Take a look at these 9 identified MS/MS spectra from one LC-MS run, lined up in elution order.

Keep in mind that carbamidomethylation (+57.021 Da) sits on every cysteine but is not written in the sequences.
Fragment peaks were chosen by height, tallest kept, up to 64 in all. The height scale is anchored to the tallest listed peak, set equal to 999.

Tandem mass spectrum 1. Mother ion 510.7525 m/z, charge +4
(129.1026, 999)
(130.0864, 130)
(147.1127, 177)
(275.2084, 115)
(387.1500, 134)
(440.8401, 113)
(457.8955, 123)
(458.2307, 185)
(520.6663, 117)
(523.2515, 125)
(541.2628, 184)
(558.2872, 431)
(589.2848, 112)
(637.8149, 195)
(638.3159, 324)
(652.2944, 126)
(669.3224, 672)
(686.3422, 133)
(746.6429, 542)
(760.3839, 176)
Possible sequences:
  KPAEDQPPSSDKPDSGEKK (0.90)
Annotated peaks: y1-H2O = 129.1026, b6 = 669.3224, y12++ = 637.8149, y13+++ M+1 = 458.2307, b5 = 541.2628, y1 = 147.1127, y7 = 760.3839, PSSD internal = 387.1500, y13++ = 686.3422, y1-NH3 = 130.0864, b6-NH3 = 652.2944, b5-H2O = 523.2515, y13+++ = 457.8955, y2 = 275.2084, y11++ = 589.2848

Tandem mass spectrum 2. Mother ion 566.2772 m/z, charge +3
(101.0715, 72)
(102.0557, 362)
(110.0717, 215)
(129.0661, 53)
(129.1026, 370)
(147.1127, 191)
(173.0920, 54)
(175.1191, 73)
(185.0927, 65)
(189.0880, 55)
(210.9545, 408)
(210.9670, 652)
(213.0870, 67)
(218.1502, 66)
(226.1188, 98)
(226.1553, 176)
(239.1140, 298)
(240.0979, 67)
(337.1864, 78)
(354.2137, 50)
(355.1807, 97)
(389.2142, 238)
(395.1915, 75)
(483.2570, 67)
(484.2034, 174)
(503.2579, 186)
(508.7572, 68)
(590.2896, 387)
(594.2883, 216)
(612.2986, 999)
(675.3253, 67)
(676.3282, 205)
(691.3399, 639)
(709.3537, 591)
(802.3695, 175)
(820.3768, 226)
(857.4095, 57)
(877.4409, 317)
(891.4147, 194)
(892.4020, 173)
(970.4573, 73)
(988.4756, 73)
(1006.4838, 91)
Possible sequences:
  KPQEEPPAETSNGNAK (0.99)
Protein: Uncharacterized protein (BOX15_Mlig030241g1, A0A267F3V0) | Residues: 178-193 | Species: Macrostomum lignano
Annotated peaks: b5 = 612.2986, y7 = 691.3399, b6 = 709.3537, y6 = 590.2896, y1-H2O = 129.1026, imm E = 102.0557, b8 = 877.4409, y4 = 389.2142, y8 = 820.3768, b5-H2O = 594.2883, y9 = 891.4147, y1 = 147.1127, y5 = 503.2579, b2 = 226.1553, y8-H2O = 802.3695, PQEE internal = 484.2034, PQ internal = 226.1188, b6++ = 355.1807, b9 = 1006.4838, b3-NH3 = 337.1864, b7-NH3++ = 395.1915, y10-H2O = 970.4573, y10 = 988.4756, imm Q = 101.0715, b4 = 483.2570, y2 = 218.1502, TS internal = 189.0880, b3 = 354.2137

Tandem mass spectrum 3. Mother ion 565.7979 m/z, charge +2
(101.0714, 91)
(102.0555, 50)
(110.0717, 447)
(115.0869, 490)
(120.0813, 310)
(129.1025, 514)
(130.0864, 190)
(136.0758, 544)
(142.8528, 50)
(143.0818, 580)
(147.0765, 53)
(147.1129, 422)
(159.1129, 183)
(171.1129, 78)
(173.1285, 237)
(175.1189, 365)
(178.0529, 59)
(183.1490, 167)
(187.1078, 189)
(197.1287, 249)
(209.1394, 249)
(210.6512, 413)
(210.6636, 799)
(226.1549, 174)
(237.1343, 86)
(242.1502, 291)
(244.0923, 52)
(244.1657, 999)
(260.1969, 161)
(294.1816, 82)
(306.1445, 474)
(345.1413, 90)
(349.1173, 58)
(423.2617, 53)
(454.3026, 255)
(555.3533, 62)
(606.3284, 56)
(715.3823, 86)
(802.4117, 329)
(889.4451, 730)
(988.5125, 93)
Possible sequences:
  AAVSSCTPIPK (0.99)
Protein: UPAR/Ly6 domain-containing protein (BOX15_Mlig026439g1, A0A267DFP4) | Residues: 67-77 | Species: Macrostomum lignano
Annotated peaks: y2 = 244.1657, y8 = 889.4451, b2 = 143.0818, y1-H2O = 129.1025, a2 = 115.0869, y1 = 147.1129, y7 = 802.4117, b3 = 242.1502, y4 = 454.3026, y1-NH3 = 130.0864, VS internal = 187.1078, VS-CO internal = 159.1129, y2-H2O = 226.1549, y9 = 988.5125, y6 = 715.3823, AV internal = 171.1129, y5 = 555.3533, SCT internal = 349.1173

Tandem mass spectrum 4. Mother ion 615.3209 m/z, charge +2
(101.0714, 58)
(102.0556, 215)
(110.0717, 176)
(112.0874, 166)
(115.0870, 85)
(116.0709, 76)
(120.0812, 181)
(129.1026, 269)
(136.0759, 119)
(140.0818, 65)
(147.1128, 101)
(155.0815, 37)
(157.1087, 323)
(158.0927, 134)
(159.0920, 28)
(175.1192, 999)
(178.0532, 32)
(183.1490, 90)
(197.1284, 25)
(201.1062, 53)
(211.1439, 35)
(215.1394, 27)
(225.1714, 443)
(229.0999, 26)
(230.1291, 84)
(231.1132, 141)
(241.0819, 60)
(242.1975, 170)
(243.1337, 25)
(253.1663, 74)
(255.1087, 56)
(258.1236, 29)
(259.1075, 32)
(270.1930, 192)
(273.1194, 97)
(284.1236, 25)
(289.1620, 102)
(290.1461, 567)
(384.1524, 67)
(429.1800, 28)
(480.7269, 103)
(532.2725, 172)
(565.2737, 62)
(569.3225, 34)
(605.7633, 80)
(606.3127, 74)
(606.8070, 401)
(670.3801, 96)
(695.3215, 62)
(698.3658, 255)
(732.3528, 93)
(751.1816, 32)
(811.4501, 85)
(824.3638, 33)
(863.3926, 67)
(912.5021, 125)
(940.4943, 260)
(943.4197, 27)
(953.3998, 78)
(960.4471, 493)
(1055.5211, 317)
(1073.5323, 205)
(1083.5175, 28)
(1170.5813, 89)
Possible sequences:
  RIPMAELEDR (0.99)
Annotated peaks: y1 = 175.1192, y2 = 290.1461, y8 = 960.4471, precursor-NH3++ = 606.8070, y1-H2O = 157.1087, b9 = 1055.5211, b8 = 940.4943, b6 = 698.3658, imm E = 102.0556, y9 = 1073.5323, b2 = 270.1930, y4 = 532.2725, a2 = 242.1975, imm R-NH3 = 112.0874, y1-NH3 = 158.0927, a8 = 912.5021, y8++ = 480.7269, y2-NH3 = 273.1194, y6 = 732.3528, IP-CO internal = 183.1490, b7 = 811.4501, b2-NH3 = 253.1663, precursor-H2O++ = 606.3127, y7 = 863.3926, PM-CO internal = 201.1062, IP internal = 211.1439, b5 = 569.3225, PMAE internal = 429.1800, EL-CO internal = 215.1394, y8-NH3 = 943.4197, PM internal = 229.0999, EL internal = 243.1337

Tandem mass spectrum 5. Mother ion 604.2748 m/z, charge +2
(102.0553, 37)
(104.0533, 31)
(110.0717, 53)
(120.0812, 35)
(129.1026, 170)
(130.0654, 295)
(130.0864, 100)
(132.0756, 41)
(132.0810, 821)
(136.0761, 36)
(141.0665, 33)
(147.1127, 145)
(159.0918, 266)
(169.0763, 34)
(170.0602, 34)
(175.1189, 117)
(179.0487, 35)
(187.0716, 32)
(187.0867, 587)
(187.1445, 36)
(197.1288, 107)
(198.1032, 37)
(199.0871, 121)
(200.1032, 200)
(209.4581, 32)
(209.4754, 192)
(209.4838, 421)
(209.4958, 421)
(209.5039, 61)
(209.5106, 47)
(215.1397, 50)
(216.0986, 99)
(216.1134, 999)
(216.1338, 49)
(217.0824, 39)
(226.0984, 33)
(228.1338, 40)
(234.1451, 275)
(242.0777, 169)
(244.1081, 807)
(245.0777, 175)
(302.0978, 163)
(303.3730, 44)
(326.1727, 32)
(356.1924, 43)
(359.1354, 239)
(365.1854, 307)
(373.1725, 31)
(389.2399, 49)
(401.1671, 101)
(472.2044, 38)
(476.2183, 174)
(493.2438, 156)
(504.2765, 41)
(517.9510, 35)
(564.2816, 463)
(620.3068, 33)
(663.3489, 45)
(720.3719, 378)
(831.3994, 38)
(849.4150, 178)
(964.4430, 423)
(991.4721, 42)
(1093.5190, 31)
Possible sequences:
  GWDEGVAQMSK (0.99)
Protein: peptidylprolyl isomerase (BOX15_Mlig028979g1, A0A267F7U4) | Residues: 59-69 | Species: Macrostomum lignano
Annotated peaks: a2 = 216.1134, b2 = 244.1081, y5 = 564.2816, y9 = 964.4430, y7 = 720.3719, y3 = 365.1854, y2 = 234.1451, imm W = 159.0918, b3 = 359.1354, AQ internal = 200.1032, y8 = 849.4150, DE internal = 245.0777, y4-NH3 = 476.2183, y1-H2O = 129.1026, DEG internal = 302.0978, y4 = 493.2438, y1 = 147.1127, DEGV internal = 401.1671, y1-NH3 = 130.0864, y2-H2O = 216.1338, y6 = 663.3489, GVAQ internal = 356.1924, GVA internal = 228.1338, DE-CO internal = 217.0824, y8-H2O = 831.3994, imm E = 102.0553, b2-H2O = 226.0984, EG internal = 187.0716, imm M = 104.0533

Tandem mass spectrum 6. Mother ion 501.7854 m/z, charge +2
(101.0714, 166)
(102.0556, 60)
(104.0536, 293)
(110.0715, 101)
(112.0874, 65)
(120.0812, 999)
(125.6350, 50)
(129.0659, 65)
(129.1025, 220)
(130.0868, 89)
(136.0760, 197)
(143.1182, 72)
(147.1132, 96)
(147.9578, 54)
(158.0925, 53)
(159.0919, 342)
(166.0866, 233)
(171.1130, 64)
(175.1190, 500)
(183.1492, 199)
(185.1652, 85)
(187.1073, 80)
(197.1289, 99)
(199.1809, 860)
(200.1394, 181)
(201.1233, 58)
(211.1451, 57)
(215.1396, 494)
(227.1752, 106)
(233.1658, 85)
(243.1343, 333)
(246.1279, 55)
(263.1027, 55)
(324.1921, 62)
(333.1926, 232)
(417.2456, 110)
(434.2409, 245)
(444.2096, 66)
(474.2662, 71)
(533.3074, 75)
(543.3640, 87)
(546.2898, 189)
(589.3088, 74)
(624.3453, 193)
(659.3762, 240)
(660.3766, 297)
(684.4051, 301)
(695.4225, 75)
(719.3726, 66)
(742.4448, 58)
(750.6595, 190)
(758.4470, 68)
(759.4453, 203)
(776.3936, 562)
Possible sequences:
  LLGADVTWK (0.99)
Annotated peaks: a2 = 199.1809, y7 = 776.3936, imm W = 159.0919, y3 = 434.2409, y2 = 333.1926, y1-H2O = 129.1025, b2 = 227.1752, y1 = 147.1132, y1-NH3 = 130.0868, y4 = 533.3074, y6 = 719.3726

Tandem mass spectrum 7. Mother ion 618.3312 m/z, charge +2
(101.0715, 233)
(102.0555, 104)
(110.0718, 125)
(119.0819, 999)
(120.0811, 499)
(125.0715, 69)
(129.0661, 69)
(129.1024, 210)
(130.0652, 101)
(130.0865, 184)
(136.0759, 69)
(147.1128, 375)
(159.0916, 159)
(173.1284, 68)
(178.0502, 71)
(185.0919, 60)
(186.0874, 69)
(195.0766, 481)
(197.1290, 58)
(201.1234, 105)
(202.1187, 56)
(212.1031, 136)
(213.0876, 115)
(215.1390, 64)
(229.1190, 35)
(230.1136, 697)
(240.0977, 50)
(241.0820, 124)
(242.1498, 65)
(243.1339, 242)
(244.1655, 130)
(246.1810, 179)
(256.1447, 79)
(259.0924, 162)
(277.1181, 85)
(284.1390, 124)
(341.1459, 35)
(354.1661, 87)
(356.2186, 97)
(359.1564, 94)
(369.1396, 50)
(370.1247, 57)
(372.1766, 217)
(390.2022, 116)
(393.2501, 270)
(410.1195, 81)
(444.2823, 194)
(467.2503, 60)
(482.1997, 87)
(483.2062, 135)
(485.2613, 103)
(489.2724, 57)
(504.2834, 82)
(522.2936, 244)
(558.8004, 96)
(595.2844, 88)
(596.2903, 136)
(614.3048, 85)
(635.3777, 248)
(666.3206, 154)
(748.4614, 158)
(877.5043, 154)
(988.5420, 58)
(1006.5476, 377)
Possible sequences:
  TQEEIIEFVK (0.99)
Annotated peaks: b2 = 230.1136, imm F = 120.0811, y8 = 1006.5476, y1 = 147.1128, y3 = 393.2501, y5 = 635.3777, y4 = 522.2936, EI internal = 243.1339, imm Q = 101.0715, EEI internal = 372.1766, y1-H2O = 129.1024, y1-NH3 = 130.0865, y2 = 246.1810, EE internal = 259.0924, y6 = 748.4614, y7 = 877.5043, b2-H2O = 212.1031, EE-H2O internal = 241.0820, IEF internal = 390.2022, b2-NH3 = 213.0876, imm E = 102.0555, EEII internal = 485.2613, EII internal = 356.2186, y9-H2O++ = 558.8004, b3 = 359.1564, EEI-H2O internal = 354.1661, EF internal = 277.1181, y4-H2O = 504.2834, EI-CO internal = 215.1390, y8-H2O = 988.5420, IEFV internal = 489.2724, a2 = 202.1187, b3-H2O = 341.1459

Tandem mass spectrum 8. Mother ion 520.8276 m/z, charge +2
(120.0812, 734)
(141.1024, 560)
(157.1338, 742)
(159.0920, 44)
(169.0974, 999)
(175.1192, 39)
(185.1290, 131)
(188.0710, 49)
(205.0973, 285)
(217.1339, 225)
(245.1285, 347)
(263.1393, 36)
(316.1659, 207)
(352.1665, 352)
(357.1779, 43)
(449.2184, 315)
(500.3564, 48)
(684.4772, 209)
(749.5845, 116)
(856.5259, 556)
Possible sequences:
  AIGDALLLVR (0.90)
Annotated peaks: a2 = 157.1338, y8 = 856.5259, y6 = 684.4772, b2 = 185.1290, y4 = 500.3564, b4 = 357.1779, y1 = 175.1192

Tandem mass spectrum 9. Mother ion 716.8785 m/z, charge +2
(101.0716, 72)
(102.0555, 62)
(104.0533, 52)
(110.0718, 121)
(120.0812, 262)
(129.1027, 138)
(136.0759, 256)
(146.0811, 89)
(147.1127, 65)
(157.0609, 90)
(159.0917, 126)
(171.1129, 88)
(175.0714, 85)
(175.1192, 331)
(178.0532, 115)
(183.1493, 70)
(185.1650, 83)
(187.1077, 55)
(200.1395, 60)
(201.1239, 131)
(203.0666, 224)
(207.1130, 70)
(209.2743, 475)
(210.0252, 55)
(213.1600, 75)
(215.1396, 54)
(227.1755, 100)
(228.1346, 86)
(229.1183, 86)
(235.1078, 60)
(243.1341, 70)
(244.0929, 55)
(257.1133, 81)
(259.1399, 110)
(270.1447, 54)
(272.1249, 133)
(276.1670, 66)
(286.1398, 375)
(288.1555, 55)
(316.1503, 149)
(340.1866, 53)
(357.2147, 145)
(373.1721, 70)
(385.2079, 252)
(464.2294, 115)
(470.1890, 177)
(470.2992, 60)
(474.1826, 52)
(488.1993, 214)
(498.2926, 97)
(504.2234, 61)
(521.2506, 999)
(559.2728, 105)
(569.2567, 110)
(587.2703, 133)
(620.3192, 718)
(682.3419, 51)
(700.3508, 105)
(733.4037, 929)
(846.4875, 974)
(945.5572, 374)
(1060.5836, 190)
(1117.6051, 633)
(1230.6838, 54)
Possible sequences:
  SDIGDVLLVGGMTR (0.99)
Annotated peaks: y5 = 521.2506, y8 = 846.4875, y7 = 733.4037, y6 = 620.3192, y11 = 1117.6051, DIG internal = 286.1398, y9 = 945.5572, y1 = 175.1192, IGDV internal = 385.2079, b2 = 203.0666, b5 = 488.1993, y10 = 1060.5836, b5-H2O = 470.1890, b3 = 316.1503, b6 = 587.2703, GDV internal = 272.1249, DI-CO internal = 201.1239, y4 = 464.2294, b6-H2O = 569.2567, y2-NH3 = 259.1399, a6 = 559.2728, b7 = 700.3508, LL internal = 227.1755, IG internal = 171.1129, DI internal = 229.1183, a2 = 175.0714, VL-CO internal = 185.1650, VL internal = 213.1600, b4 = 373.1721, y2 = 276.1670, y5-NH3 = 504.2234, a3 = 288.1555, y12 = 1230.6838, imm M = 104.0533, b7-H2O = 682.3419

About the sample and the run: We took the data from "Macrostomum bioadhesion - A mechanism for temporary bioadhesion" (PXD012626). Organism of origin: Macrostomum lignano. Recorded for this sample: strain: DV1; material: tail tissue; extract: deglycosylated. Digestion of the proteins employed trypsin. Tandem mass spectra were obtained on Q Exactive by means of HCD fragmentation.